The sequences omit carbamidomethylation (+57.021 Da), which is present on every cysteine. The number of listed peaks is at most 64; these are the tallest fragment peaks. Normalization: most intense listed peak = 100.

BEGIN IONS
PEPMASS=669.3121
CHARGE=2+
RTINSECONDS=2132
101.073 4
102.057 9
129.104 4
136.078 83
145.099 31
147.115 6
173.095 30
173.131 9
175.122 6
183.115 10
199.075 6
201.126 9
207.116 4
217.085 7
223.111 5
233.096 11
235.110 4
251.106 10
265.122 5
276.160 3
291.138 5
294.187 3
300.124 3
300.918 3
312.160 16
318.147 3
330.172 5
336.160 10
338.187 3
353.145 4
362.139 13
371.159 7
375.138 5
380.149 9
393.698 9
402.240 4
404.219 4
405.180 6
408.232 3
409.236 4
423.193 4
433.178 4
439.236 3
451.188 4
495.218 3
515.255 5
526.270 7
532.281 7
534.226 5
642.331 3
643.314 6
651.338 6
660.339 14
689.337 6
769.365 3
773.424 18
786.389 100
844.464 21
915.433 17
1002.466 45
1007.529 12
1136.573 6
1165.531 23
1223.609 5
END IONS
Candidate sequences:
- TAYSEPYSTYR (confidence 0.99)
PTMs: none
Formula: C60H84N14O21
Theoretical neutral mass: 1336.5935 Da
Precursor mass error: +12.0 ppm
Intensity explained: 68%
Cleavages seen: 9 of 10
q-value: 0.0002
Precursor neutral mass: 1336.610 Da
Ion assignments: 102.06 Imm-E; 136.08 Imm-Y; 145.10 a2; 173.10 b2; 175.12 y1; 199.08 internal SE-H2O; 207.12 internal AY-CO; 217.09 internal SE; 223.11 internal YS-CO; 233.10 internal YS-H2O; 235.11 internal AY; 251.11 internal YS; 265.12 internal TY; 318.15 b3-H2O; 336.16 b3; 338.19 y2; 362.14 internal YSE-H2O; 380.15 internal YSE; 393.70 y6²⁺; 405.18 b4-H2O; 423.19 b4; 439.24 y3; 451.19 internal AYSE; 526.27 y4; 534.23 b5-H2O; 689.34 y5; 769.37 y6-NH3; 786.39 y6; 915.43 y7; 1002.47 y8; 1165.53 y9
Probable co-eluting peptide: LSEYALQQQEK [z=2] - 147.12 y1; 201.13 b2; 276.16 y2; 330.17 b3; 404.22 y3; 532.28 y4; 660.34 y5; 773.42 y6; 844.46 y7; 1007.53 y8; 1136.57 y9; 1223.61 y10

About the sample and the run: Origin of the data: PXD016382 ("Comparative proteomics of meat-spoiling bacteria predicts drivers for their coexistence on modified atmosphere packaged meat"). Conditions of this sample: material: bacterial cells; medium: meat simulation medium; time: exponential growth phase. Enzyme: trypsin. Recorded with HCD fragmentation (instrument: Q Exactive HF-X).